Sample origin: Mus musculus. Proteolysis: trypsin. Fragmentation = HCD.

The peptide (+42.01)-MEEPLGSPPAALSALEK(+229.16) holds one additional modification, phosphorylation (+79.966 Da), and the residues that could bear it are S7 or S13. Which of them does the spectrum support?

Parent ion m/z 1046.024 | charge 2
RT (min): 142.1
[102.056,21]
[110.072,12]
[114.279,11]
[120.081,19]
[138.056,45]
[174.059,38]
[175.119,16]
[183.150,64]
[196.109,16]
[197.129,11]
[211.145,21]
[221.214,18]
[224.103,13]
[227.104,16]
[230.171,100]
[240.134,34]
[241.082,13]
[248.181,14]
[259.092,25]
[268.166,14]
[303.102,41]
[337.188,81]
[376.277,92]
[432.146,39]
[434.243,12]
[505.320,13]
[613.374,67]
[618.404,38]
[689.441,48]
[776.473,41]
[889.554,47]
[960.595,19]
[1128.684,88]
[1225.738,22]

The signal assigned to y10++ at 613.374, y6+ at 889.554 and y9+ at 1128.684 is compatible with S7 and not with S13. The modification resides on S7; written in full, (+42.01)-MEEPLGS(+79.97)PPAALSALEK(+229.16).

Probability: 0.99
Interpreted peaks: 376.277 [y1+]; 505.320 [y2+]; 618.404 [y3+]; 689.441 [y4+]; 776.473 [y5+]; 889.554 [y6+]; 960.595 [y7+]; 1128.684 [y9+]; 1225.738 [y10+]; 613.374 [y10++]; 174.059 [b1+]; 303.102 [b2+]; 432.146 [b3+]; 183.150 [internal PL-CO]; 211.145 [internal PL]; 227.104 [internal EP]; 240.134 [internal PAA]; 241.082 [internal EE-H2O]; 259.092 [internal EE]; 268.166 [internal PLG]; 337.188 [internal PPAA]; 102.056 [imm. E]; 230.171 [intact tag]